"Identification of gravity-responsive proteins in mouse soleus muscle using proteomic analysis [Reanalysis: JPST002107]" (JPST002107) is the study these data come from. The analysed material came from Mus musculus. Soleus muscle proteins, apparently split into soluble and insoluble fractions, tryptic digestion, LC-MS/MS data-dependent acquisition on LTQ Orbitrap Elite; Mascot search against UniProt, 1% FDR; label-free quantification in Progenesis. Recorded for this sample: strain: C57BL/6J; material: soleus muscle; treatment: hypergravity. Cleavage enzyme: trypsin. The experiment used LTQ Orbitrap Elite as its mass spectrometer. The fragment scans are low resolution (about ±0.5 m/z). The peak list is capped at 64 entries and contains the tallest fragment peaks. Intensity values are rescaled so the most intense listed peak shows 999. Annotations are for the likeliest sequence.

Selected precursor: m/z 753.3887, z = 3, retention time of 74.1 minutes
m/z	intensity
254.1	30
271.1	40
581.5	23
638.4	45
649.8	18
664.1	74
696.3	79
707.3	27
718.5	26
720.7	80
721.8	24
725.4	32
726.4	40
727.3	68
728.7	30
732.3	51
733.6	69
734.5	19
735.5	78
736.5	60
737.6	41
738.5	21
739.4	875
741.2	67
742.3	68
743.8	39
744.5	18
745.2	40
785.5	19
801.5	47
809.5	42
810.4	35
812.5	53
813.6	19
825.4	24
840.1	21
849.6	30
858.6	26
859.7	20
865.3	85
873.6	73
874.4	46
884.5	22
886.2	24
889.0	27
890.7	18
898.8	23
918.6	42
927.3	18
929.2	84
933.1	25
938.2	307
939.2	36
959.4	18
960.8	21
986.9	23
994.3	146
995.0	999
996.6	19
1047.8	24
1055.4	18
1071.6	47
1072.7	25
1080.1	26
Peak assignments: 918.6 y(8); 638.4 y(11) 2+; 809.5 y(14) 2+; 873.6 y(15) 2+; 938.2 y(16) 2+; 994.3 y(17) 2+; 1080.1 y(18) 2+; 271.1 b(2); 865.3 y(15)-NH3 2+; 929.2 y(16)-H2O 2+; 254.1 b(2)-NH3
Possible sequences:
  VK[Carbamyl]LEQQVDDLEGSLEQEKK [75%]
  [Carbamyl]-VKLEQQVDDLEGSLEQEKK [10%]
Too few site-determining ions to place the modification firmly.